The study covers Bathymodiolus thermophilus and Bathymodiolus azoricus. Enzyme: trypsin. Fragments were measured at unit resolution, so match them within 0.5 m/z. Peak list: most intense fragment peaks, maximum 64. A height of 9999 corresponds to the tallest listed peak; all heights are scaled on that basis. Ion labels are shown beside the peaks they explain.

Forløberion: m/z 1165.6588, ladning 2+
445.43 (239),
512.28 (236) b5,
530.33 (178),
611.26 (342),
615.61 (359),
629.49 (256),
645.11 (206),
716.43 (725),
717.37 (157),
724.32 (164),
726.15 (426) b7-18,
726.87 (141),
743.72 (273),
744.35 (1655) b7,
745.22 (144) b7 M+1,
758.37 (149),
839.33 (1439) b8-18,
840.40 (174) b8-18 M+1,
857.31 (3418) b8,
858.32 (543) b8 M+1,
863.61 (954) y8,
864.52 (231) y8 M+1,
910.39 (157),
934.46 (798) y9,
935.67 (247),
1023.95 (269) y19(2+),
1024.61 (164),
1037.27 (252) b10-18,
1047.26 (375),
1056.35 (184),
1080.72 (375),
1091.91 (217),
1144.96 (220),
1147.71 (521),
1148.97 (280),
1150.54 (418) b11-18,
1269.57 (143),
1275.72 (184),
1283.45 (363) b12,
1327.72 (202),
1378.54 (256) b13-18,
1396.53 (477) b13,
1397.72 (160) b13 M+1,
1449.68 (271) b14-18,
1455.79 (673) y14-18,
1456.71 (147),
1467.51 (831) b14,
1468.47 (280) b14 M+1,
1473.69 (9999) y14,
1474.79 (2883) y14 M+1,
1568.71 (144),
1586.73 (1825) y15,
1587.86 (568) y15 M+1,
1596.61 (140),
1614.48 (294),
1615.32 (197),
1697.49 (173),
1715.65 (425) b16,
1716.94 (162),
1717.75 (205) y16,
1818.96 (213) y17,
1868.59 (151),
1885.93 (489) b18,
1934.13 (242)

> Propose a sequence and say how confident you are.
AIVIDTMLPTLDIAFTGLNIAK
Probability correct: 99%
Other candidates: none close

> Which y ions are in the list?
y8, y9, y14, y15, y16, y17 and y19.

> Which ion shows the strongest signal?
The ion at m/z 1473.69 is y14, corresponding to the last 14 residues (PTLDIAFTGLNIAK), charge 1+.